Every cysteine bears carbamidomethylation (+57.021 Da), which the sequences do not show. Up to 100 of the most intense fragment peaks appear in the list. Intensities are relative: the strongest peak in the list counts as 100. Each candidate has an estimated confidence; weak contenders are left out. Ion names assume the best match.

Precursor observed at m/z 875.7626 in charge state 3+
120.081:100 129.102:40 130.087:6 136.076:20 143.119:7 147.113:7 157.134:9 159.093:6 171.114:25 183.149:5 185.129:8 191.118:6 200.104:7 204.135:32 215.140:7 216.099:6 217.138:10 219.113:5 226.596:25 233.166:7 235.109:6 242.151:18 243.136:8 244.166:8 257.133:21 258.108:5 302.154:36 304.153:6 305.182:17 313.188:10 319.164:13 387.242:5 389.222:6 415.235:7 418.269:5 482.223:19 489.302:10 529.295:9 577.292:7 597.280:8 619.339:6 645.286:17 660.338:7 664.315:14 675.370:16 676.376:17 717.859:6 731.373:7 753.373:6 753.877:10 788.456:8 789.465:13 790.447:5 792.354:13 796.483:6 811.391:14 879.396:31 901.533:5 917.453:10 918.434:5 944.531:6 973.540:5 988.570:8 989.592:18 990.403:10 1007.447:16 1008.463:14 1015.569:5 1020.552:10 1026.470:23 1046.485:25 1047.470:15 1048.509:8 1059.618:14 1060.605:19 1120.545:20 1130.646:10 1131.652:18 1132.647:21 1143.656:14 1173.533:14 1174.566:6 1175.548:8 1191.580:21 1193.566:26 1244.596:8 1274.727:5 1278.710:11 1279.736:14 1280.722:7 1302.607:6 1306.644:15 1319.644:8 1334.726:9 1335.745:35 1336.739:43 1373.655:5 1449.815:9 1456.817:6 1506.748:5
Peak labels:
147.11  y1+ +K
204.14  y2+ +G
319.16  y3+ +D
482.22  y4+ +Y
645.29  y5+ +Y
792.35  y6+ +F
879.40  y7+ +S
1007.45  y8+ +Q
1120.55  y9+ +L
1191.58  y10+ +A
1319.64  y11+ +Q
529.30  b5+
660.34  b6+ +M
917.45  b8+ +EQ
1046.49  b9+ +E
1193.57  b10+ +F
597.28  b10++
1306.64  b11+ +L
717.86  b12++ +Q
753.37  b13++ +A
129.10  y1-H2O+
130.09  y1-NH3+
990.40  y8-NH3+
1302.61  y11-NH3+
1175.55  b10-H2O+
313.19  internal LQA
389.22  internal FLQ
120.08  immonium F
136.08  immonium Y
753.88  b13++ 13C
Rank 1: KTIGEMEQEFLQALQSFYYDGK (prob. 0.99)
Formula: C119H177N27O38S
Calculated mass: 2624.2469 Da
Mass error: +7.3 ppm
Explained intensity: 40%
Bond coverage: 16 of 21
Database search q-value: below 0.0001
Neutral mass: 2624.266 Da
Residues whose order the peaks leave open: K1-E5, E7-Q8
Likely also present: VAMIGFAASLLGEALTGK (2+, m/z 874.99): b2+ 171.11, b3+ 302.15, y3+ 305.18, y4+ 418.27, y5+ 489.30, y7+ 675.37, y8+ 788.46, y10+ 988.57, y12+ 1130.65

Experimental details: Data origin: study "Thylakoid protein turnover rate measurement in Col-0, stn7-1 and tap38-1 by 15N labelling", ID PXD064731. Source organism: Arabidopsis thaliana. Recorded for this sample: strain: Col-0; genotype: wild type; treatment: 15N metabolic labelling. Digestion was done with trypsin. The instrument was Orbitrap Exploris 240, and the fragmentation method was HCD.